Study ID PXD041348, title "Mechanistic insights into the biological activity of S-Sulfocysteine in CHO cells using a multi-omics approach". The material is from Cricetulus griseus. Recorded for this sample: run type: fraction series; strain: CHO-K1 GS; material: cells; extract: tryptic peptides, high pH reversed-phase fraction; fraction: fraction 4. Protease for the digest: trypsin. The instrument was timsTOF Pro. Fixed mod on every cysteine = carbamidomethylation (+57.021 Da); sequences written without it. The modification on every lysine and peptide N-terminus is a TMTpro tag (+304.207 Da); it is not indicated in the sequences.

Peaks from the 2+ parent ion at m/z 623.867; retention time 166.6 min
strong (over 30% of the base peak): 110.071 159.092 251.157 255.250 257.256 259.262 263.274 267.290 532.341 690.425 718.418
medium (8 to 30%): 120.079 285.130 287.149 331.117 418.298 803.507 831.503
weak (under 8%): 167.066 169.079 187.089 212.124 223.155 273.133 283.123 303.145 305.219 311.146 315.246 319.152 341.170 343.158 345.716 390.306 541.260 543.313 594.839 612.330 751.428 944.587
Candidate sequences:
1. LNWILHF 90%
Modifications: only the fixed ones | Matched intensity: 43%
Annotated peaks: y2 at 303.145, b1 at 418.298, b2 at 532.341, b3 at 718.418, b4 at 831.503, b5 at 944.587, a1 at 390.306, a3 at 690.425, a4 at 803.507, H immonium at 110.071, F immonium at 120.079, W immonium at 159.092